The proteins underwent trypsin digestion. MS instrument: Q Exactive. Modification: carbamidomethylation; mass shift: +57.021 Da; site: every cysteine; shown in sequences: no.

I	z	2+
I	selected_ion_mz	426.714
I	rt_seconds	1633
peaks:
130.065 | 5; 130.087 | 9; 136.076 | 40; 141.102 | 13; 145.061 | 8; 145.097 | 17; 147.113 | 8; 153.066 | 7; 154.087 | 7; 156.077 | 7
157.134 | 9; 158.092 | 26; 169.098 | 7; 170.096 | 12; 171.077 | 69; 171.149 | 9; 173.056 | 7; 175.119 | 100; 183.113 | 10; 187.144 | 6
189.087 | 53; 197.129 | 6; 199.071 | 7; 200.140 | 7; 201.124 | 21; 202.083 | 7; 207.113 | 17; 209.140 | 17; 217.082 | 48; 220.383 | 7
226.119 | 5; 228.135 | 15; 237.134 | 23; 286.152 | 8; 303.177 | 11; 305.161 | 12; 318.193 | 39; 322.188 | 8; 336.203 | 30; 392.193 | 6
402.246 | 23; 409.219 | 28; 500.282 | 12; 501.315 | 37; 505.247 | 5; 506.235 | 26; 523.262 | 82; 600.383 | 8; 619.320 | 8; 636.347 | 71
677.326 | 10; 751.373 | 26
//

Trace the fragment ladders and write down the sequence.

Given a precursor m/z of 426.714 and a charge of 2+, the neutral mass equals 851.413 Da.

With water plus a proton (19.018) as the starting point, the y ladder from the C-terminus reads:
y1 175.119: +156.101 = R
y2 322.188: +147.069 = F
y3 409.219: +87.031 = S
y4 523.262: +114.043 = N
y5 636.347: +113.085 = L/I
y6 751.373: +115.026 = D
MH+ - last y ion: 101.05 = T

Spectrum assigned to TDINSFR (calc. 851.414 Da). Telling L from I takes more than these masses.

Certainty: confident
Peak labels: 158.092: y1-NH3, 175.119: y1, 189.087: a2, 199.071: b2-H2O, 200.140: int IN-CO, 202.083: int NS, 217.082: b2, 228.135: int IN, 305.161: y2-NH3, 322.188: y2, 392.193: y3-NH3, 409.219: y3, 505.247: y4-H2O, 506.235: y4-NH3, 523.262: y4, 619.320: y5-NH3, 636.347: y5, 751.373: y6